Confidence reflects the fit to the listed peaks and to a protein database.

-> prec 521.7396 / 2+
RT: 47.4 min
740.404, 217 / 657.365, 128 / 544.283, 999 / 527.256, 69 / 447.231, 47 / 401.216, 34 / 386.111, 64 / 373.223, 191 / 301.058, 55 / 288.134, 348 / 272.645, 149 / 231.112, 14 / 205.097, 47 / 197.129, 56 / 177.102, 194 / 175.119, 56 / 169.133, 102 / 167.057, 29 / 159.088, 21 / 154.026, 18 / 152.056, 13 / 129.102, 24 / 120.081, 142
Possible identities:
1. GFT[Phospho]LPSNAR, probability 0.99
Theoretical neutral mass: 1041.4645 Da; Intensity explained: 83%; Bonds covered: 5 of 8; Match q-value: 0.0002; Protein: Centrosomal protein of 131 kDa (CEP131, Q9UPN4); Taxon: Homo sapiens
Fragment matches:
740.404, 217 = y7-H3PO4 / 657.365, 128 = y6 / 544.283, 999 = y5 / 527.256, 69 = y5-NH3 / 447.231, 47 = y4 / 401.216, 34 = b4-H3PO4 / 386.111, 64 = b3 / 373.223, 191 = n/a / 301.058, 55 = n/a / 288.134, 348 = b3-H3PO4 / 272.645, 149 = y5++ / 231.112, 14 = n/a / 205.097, 47 = b2 / 197.129, 56 = n/a / 177.102, 194 = a2 / 175.119, 56 = y1 / 169.133, 102 = n/a / 167.057, 29 = n/a / 159.088, 21 = n/a / 154.026, 18 = n/a / 152.056, 13 = n/a / 129.102, 24 = n/a / 120.081, 142 = imm F

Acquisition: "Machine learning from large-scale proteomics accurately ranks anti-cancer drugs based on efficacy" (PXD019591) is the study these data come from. Organism: Homo sapiens. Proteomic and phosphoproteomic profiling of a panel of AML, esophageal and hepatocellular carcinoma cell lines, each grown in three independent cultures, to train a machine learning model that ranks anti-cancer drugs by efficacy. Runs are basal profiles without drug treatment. Sample conditions: material: cancer cell line. Digested with trypsin. MS used: Q Exactive Plus.